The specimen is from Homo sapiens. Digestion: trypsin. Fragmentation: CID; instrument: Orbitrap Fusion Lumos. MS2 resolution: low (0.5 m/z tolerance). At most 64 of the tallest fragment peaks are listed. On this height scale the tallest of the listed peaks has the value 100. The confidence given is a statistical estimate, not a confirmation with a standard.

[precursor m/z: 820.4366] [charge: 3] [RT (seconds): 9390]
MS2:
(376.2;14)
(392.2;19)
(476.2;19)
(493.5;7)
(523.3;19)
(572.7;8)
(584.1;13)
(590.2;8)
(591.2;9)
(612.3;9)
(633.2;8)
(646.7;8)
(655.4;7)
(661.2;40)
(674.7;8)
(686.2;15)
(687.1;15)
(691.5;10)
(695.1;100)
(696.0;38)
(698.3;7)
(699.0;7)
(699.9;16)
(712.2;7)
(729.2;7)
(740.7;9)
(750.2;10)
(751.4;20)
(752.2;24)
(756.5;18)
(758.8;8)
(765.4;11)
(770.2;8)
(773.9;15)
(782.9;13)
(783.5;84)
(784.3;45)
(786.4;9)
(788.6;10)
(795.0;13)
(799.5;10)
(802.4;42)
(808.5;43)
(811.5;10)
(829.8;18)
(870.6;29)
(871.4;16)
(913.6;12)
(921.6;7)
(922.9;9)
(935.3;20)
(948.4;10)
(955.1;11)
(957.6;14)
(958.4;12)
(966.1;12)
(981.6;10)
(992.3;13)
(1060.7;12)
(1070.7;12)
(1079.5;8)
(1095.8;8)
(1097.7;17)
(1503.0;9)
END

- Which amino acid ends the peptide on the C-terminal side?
  Lysine (K).

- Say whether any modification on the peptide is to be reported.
  Yes, it has a TMT 6/10/11-plex tag on K22.

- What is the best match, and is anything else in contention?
  RLSSVSGPSPEPPPLDESPGPK[+229.1629]
Chance of being right: 98%

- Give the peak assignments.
  376.2 -> y1 +K[+229.1629]; 958.4 -> y7; 633.2 -> y10++ +PPL; 795.0 -> y13++ +PEP; 1095.8 -> y20++; 646.7 -> b13++; 695.1 -> b14++ +P; 751.4 -> b15++ +L; 612.3 -> b6-H2O; 1079.5 -> b11-H2O

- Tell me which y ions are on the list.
  y1, y7, y10, y13 and y20.